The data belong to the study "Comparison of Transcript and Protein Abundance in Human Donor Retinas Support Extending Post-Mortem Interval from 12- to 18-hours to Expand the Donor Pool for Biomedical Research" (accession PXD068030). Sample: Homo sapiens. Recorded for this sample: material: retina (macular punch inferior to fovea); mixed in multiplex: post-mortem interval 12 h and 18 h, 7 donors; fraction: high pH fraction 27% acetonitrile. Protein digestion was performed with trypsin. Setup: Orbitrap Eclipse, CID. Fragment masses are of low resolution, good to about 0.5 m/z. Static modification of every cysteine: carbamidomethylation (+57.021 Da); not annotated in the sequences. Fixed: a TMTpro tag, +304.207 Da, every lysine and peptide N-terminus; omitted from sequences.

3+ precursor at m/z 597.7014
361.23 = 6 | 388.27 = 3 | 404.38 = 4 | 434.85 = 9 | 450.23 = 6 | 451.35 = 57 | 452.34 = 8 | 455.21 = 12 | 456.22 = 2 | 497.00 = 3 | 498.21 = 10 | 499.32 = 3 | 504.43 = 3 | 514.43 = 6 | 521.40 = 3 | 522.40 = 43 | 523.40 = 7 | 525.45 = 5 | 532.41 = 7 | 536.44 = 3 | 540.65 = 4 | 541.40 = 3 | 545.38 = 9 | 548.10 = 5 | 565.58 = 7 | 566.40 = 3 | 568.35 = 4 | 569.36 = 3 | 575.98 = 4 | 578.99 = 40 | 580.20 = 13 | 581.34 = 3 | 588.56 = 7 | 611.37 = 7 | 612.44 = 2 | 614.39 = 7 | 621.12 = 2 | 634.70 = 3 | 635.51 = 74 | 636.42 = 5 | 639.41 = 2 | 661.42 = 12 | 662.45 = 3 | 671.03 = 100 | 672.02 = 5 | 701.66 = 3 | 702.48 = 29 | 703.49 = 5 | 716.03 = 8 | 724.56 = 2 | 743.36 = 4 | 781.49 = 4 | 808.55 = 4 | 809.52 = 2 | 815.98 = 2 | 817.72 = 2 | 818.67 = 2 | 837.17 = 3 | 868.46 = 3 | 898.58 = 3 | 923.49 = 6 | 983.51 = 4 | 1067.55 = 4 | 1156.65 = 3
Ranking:
- INGIPVEELAK [secure]
Calculated monoisotopic mass: 1790.0799 Da
Precursor error: +1.4 ppm
Intensity explained: 64%
Cleavages seen: 7 of 10
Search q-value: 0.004
Protein's organism: Homo sapiens
Observed mass: 1790.082 Da
Assignments: y1 at 451.35, y1 13C at 452.34, y6²⁺ at 497.00, y2 at 522.40, y2 13C at 523.40, b2 at 532.41, y7²⁺ at 545.38, b8²⁺ at 578.99, y3 at 635.51, y3 13C at 636.42, b10²⁺ at 671.03, b4 at 702.48, b4 13C at 703.49, b5-H2O at 781.49, b6 at 898.58, b8 at 1156.65